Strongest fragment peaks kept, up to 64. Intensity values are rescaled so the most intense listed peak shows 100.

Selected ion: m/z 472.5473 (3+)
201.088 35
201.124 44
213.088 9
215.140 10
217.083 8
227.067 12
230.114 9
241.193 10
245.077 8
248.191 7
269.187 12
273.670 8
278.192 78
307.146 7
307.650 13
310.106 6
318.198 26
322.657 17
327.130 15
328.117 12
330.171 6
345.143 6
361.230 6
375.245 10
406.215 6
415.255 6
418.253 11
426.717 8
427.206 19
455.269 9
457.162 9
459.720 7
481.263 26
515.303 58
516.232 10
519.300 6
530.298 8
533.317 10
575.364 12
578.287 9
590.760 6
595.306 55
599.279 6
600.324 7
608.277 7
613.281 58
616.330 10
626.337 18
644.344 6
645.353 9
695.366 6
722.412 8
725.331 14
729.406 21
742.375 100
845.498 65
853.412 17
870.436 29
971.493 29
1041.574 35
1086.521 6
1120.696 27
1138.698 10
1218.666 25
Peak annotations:
318.198 → y2+
481.263 → y3+
595.306 → y4+
742.375 → y5+
870.436 → y6+
971.493 → y7+
1086.521 → y8+
608.277 → y9++
201.088 → b2+
578.287 → y4-NH3+
853.412 → y6-NH3+
427.206 → y6-NH3++
599.279 → y9-H2O++
327.130 → internal DTQ-H2O
345.143 → internal DTQ
Sequence: AEEDTQFNYHR(+6.02) (confident)
Elemental formula: C54[13C]6H84N18O22
Calculated monoisotopic mass: 1414.6209 Da
Intensity explained: 33%
Bonds covered: 8 of 10
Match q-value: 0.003

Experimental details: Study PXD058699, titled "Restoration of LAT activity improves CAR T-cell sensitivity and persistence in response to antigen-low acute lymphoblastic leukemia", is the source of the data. The sample was prepared from Homo sapiens. Digestion enzyme: trypsin. Instrument for these spectra: Q Exactive HF-X. Peaks come from MaxQuant's processed lists, in which most multiply charged fragments are given as 1+.